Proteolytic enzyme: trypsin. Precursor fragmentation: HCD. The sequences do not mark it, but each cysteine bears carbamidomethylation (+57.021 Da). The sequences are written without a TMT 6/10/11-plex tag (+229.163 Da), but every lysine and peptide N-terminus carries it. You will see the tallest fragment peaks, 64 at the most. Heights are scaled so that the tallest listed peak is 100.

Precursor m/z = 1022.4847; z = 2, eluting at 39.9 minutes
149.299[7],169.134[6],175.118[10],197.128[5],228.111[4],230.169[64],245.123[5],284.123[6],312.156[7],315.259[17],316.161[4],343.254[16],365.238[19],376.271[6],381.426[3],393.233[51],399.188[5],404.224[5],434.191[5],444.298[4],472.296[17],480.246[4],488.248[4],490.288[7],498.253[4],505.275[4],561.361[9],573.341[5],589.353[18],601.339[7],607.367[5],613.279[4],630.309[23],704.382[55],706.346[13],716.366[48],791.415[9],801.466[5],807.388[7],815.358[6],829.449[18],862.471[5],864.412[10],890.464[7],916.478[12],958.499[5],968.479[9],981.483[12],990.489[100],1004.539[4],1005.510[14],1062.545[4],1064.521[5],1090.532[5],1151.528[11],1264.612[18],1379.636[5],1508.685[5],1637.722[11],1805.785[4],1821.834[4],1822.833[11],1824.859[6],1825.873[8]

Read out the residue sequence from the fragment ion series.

The precursor, m/z 1022.4847 with charge state 2+, has neutral mass 2042.955 Da.

y series read C-terminus first; origin at water plus a proton (19.018):
y1 175.118: +156.100 = R
y ion 404.224: +229.106 = a gap consistent with Q + T
y ion 505.275: +101.051 = T
y ion 706.346: +201.071 = a gap consistent with N + S
y ion 807.388: +101.042 = T
Last y -> MH+ (whole peptide): 1236.57 = a stretch that the mass alone does not identify

The b-ion series, read from the N-terminus, with a start of 1.007 (one proton):
b1 343.254: +342.247 = L/I with the terminal +229.16
b2 472.296: +129.042 = E
b3 601.339: +129.043 = E
b4 716.366: +115.027 = D
b5 829.449: +113.083 = L/I
b6 916.478: +87.029 = S
b8 1090.532: +174.054 = possibly S + S

Across the two ladders, b 1090.532 to the complement of y 807.388: 147.05 = M(+15.99)

Sequence with mass gaps: LEEDLS<174.054>M[Oxidation]T<201.071>T<229.106>R. Any L could be I.

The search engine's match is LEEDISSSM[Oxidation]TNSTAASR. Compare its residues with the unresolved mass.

174.054: SS, 174.064 by calculation
201.071: NS, 201.075 by calculation
229.106: AAS, 229.106 by calculation
The whole peptide comes to 2042.963 Da, against 2042.955 measured.

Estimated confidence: almost certain
Fragment annotation: y1 (175.118); tag ion (230.169); y2-17 (245.123); a1 (315.259); y3-17 (316.161); b1 (343.254); y4 (404.224); a2 (444.298); b2 (472.296); y5-17 (488.248); y5 (505.275); a3 (573.341); b3 (601.339); y7 (706.346); b4 (716.366); y8 (807.388); b5 (829.449); b6 (916.478); prec-64(2+) (990.489); a8 (1062.545); b8 (1090.532); y12-64 (1151.528); y13-64 (1264.612); y14-64 (1379.636); y15-64 (1508.685); y16-64 (1637.722)